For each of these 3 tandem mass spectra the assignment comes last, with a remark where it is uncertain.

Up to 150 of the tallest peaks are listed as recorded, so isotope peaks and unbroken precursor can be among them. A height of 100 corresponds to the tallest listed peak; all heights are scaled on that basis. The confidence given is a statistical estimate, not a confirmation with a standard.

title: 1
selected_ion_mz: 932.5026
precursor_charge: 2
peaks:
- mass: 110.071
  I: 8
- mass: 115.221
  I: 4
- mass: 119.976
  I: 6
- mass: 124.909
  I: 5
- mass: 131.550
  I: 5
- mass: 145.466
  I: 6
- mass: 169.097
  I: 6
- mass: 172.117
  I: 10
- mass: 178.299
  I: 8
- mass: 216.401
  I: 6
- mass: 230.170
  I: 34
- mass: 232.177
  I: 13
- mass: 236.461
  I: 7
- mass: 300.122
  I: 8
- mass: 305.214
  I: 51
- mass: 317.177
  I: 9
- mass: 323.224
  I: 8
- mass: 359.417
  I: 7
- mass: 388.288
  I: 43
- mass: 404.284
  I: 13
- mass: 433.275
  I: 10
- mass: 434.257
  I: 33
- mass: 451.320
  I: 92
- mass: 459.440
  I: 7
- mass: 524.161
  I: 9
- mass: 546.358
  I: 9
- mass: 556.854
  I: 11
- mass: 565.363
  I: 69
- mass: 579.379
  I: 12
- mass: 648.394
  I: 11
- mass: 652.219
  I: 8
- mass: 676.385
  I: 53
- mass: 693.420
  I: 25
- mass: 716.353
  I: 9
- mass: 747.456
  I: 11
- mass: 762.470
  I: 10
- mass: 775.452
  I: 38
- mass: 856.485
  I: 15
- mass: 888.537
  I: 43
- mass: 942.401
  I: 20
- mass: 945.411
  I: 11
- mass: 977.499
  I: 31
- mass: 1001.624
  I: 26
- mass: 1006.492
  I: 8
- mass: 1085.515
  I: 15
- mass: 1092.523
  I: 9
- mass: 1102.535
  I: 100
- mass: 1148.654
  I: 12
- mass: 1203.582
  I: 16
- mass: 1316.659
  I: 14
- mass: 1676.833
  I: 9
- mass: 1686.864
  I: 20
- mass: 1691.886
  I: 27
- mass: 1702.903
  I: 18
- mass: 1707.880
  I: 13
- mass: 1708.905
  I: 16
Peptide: [+304.2071]-ELEVLLM[+15.9949]C[+45.9877]N[+0.9840]K[+304.2071] selected as M+1 (75%)
Annotation: 305.214 intact tag | 434.257 b1 | 451.320 y1 | 648.394 a3 | 676.385 b3 | 747.456 a4 | 775.452 b4 | 888.537 b5 | 1001.624 b6 | 1148.654 b7 | 1316.659 y8

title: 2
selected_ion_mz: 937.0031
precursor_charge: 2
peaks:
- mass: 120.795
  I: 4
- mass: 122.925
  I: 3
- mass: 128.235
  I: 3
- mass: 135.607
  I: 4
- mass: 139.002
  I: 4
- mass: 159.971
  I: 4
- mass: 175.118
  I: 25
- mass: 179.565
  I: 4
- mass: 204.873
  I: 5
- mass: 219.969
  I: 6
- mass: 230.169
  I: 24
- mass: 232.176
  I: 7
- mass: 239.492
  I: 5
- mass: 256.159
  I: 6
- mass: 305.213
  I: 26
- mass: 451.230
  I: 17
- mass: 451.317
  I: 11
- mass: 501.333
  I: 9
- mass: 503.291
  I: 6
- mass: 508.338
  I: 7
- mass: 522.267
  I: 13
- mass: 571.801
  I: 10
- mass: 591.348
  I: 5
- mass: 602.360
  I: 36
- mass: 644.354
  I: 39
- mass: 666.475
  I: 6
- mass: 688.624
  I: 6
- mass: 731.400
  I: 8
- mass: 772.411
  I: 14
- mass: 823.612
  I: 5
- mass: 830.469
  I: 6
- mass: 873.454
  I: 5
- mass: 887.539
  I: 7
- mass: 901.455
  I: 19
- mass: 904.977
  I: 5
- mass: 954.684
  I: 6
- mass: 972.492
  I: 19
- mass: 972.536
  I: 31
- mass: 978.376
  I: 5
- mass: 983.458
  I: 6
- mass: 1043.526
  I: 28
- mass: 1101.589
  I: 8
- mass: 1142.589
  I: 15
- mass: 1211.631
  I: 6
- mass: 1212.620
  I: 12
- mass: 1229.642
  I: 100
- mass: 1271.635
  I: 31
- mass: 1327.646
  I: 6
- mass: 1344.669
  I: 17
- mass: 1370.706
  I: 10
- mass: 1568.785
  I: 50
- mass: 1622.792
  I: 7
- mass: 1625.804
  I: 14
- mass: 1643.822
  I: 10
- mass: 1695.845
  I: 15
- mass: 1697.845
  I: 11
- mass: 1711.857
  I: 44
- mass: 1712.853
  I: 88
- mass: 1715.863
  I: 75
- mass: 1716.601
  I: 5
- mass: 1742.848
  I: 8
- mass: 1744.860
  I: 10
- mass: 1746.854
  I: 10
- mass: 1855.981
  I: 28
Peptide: [TMTpro]-E[Dehydrated]IDQEAAVEVSQLR (85%)
Annotation: 175.118 y1 | 305.213 intact tag | 501.333 a2 | 503.291 y4 | 602.360 y5 | 644.354 b3 | 731.400 y6 | 772.411 b4 | 830.469 y7 | 873.454 a5 | 901.455 b5 | 972.492 b6 | 972.536 y9 | 1043.526 b7 | 1101.589 y10 | 1142.589 b8 | 1211.631 y11-H2O | 1212.620 y11-NH3 | 1229.642 y11 | 1271.635 b9 | 1327.646 y12-NH3 | 1344.669 y12 | 1370.706 b10

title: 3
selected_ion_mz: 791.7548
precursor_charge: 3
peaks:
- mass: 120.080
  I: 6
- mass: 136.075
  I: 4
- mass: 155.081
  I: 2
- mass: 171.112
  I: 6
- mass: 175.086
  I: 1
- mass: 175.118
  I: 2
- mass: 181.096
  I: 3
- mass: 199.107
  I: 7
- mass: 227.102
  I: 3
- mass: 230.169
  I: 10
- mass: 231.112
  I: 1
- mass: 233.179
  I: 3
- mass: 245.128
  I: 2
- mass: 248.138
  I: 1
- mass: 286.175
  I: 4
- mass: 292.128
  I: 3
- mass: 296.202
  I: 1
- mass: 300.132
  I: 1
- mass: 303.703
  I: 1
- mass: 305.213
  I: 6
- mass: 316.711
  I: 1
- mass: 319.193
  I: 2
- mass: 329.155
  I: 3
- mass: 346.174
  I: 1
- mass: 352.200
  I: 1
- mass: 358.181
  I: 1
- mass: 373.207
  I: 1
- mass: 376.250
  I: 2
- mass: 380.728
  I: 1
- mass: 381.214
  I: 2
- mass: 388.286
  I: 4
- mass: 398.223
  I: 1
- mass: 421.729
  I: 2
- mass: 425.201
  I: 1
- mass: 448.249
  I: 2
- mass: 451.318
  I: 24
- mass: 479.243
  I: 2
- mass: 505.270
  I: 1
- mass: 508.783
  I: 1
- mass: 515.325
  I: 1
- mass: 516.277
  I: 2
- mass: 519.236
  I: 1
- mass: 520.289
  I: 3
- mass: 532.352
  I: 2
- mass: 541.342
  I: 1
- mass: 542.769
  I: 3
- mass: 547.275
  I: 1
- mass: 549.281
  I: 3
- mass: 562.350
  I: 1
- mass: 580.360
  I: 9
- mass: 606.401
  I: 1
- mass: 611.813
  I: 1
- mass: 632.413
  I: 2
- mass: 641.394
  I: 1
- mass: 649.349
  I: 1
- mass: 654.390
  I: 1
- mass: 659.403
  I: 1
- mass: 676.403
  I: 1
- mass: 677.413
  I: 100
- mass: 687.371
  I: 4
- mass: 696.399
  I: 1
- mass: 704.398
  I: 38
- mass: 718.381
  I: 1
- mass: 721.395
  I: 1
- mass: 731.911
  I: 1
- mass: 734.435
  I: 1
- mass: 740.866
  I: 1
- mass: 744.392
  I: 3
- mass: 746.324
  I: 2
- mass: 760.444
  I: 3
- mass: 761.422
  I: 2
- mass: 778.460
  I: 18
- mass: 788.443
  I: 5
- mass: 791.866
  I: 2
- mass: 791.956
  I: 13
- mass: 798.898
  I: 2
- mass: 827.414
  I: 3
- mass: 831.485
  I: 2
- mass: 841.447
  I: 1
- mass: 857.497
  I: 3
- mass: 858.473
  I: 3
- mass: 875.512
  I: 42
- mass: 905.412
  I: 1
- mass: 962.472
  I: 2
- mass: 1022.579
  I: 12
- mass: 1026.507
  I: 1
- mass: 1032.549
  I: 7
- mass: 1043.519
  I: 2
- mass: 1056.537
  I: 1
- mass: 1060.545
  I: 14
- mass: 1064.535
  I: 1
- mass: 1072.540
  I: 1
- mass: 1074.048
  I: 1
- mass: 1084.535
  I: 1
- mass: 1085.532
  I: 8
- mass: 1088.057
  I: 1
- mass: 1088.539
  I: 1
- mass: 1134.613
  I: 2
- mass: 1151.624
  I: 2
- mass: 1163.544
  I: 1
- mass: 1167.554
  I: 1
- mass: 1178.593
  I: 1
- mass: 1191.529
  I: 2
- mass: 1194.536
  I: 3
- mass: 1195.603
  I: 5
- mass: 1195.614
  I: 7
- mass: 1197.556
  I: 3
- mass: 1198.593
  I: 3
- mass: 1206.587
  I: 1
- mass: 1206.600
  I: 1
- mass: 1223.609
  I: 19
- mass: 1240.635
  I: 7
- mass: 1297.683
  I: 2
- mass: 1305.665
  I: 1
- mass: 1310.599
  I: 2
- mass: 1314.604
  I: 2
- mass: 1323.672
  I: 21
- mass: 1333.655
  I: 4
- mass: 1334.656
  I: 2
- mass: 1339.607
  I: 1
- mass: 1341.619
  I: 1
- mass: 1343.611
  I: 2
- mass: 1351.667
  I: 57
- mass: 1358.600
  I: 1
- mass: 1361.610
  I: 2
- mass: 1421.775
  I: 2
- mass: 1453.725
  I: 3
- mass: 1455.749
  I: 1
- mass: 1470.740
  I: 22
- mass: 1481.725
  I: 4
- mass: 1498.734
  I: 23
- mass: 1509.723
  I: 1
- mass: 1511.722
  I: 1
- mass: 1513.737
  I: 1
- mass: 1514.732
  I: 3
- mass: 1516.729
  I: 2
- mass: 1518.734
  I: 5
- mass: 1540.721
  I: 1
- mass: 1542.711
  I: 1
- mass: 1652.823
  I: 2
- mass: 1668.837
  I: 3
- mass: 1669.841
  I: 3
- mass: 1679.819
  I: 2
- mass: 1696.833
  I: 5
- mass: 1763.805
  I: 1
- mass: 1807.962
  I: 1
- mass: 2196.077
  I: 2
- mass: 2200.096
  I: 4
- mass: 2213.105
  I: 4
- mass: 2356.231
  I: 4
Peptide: [TMTpro]-ARGDGPW[Oxidation]YQFPTPEK[TMTpro] (60%); else [TMTpro]-ARGDGP[Oxidation]WYQFPTPEK[TMTpro] (10%)
Same sequence; the site is what is uncertain.
Annotation, assuming the first: 120.080 F immonium | 136.075 Y immonium | 155.081 internal GP | 171.112 internal PT-CO | 181.096 internal PT-H2O | 199.107 internal PT | 227.102 internal PE | 245.128 internal FP | 292.128 internal YQ | 300.132 internal PW[Oxidation] | 305.213 intact tag | 329.155 internal RGD | 346.174 internal FPT | 376.250 b1 | 380.728 y4-H2O(2+) | 381.214 b5(2+) | 425.201 internal PTPE | 451.318 y1 | 515.325 b2-NH3 | 532.352 b2 | 562.350 y2-H2O | 580.360 y2 | 659.403 y3-H2O | 676.403 a4 | 677.413 y3 | 687.371 b4-NH3 | 704.398 b4 | 740.866 b10-H2O(2+) | 744.392 b5-NH3 | 760.444 y4-H2O | 761.422 b5 | 778.460 y4 | 841.447 b6-NH3 | 857.497 y5-H2O | 858.473 b6 | 875.512 y5 | 1022.579 y6 | 1032.549 a7 | 1043.519 b7-NH3 | 1060.545 b7 | 1195.614 a8 | 1206.587 b8-NH3 | 1223.609 b8 | 1323.672 a9 | 1333.655 b9-H2O | 1334.656 b9-H2O+i | 1351.667 b9 | 1470.740 a10 | 1498.734 b10 | 1652.823 y11-NH3 | 1668.837 a12 | 1669.841 a12+i | 1679.819 b12-NH3 | 1696.833 b12

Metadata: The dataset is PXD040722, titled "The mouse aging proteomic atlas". This one is from Mus musculus. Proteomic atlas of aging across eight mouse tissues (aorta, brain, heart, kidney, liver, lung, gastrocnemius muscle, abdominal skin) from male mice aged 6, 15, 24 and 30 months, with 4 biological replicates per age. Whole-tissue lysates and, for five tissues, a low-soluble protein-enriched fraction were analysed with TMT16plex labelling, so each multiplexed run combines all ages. Digestion enzyme: trypsin. Acquired on Orbitrap Fusion Lumos.